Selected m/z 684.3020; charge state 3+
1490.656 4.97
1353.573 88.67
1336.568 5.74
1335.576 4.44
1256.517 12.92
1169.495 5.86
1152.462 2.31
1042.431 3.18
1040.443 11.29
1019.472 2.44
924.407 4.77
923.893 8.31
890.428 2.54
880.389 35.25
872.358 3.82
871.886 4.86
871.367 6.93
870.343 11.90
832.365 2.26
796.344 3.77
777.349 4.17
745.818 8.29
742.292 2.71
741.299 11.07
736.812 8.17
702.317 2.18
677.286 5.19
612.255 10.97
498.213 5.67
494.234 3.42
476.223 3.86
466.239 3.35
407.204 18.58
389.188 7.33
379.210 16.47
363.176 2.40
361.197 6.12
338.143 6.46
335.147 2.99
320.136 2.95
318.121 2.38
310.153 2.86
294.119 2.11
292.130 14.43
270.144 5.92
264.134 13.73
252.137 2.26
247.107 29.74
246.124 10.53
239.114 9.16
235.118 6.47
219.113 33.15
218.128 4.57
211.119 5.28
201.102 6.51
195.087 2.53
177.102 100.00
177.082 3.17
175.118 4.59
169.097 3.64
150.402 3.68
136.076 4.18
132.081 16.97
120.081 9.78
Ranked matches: {"[Carbamidomethyl]-FSPATHPSEGLEENYC[Carbamidomethyl]R": 0.85}
Modifications: carbamidomethylation on the N-terminus and carbamidomethylation on C16 | Theoretical neutral mass: 2049.8851 Da | Matched intensity: 72% | Backbone bonds with an ion: 15 of 16 | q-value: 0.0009 | Species: Homo sapiens
What each peak is:
1490.656 4.97 (y12)
1353.573 88.67 (y11)
1336.568 5.74 (y11-NH3)
1335.576 4.44 (y11-H2O)
1256.517 12.92 (y10)
1169.495 5.86 (y9)
1152.462 2.31 (y9-NH3)
1042.431 3.18 (?)
1040.443 11.29 (y8)
1019.472 2.44 (?)
924.407 4.77 (?)
923.893 8.31 (y16++)
890.428 2.54 (?)
880.389 35.25 (y15++)
872.358 3.82 (?)
871.886 4.86 (y15-NH3++)
871.367 6.93 (y15-H2O++)
870.343 11.90 (y6)
832.365 2.26 (?)
796.344 3.77 (y13++)
777.349 4.17 (b14++)
745.818 8.29 (y12++)
742.292 2.71 (?)
741.299 11.07 (y5)
736.812 8.17 (y12-H2O++)
702.317 2.18 (?)
677.286 5.19 (y11++)
612.255 10.97 (y4)
498.213 5.67 (y3)
494.234 3.42 (?)
476.223 3.86 (?)
466.239 3.35 (?)
407.204 18.58 (internal-PATH)
389.188 7.33 (b3)
379.210 16.47 (?)
363.176 2.40 (?)
361.197 6.12 (?)
338.143 6.46 (?)
335.147 2.99 (y2)
320.136 2.95 (?)
318.121 2.38 (y2-NH3)
310.153 2.86 (internal-ATH)
294.119 2.11 (?)
292.130 14.43 (b2)
270.144 5.92 (internal-PAT)
264.134 13.73 (a2)
252.137 2.26 (?)
247.107 29.74 (?)
246.124 10.53 (?)
239.114 9.16 (internal-TH)
235.118 6.47 (internal-HP)
219.113 33.15 (?)
218.128 4.57 (?)
211.119 5.28 (internal-TH-CO)
201.102 6.51 (?)
195.087 2.53 (?)
177.102 100.00 (a1)
177.082 3.17 (?)
175.118 4.59 (y1)
169.097 3.64 (internal-PA)
150.402 3.68 (?)
136.076 4.18 (Imm-Y)
132.081 16.97 (?)
120.081 9.78 (Imm-F)

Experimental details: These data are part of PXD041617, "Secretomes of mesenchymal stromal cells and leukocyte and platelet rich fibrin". Sample from Homo sapiens. Conditions of this sample: material: L-PRF conditioned medium; extract: conditioned medium, 3 kDa ultrafiltration. The peptides result from digestion with trypsin. Instrument: LTQ Orbitrap Elite, HCD.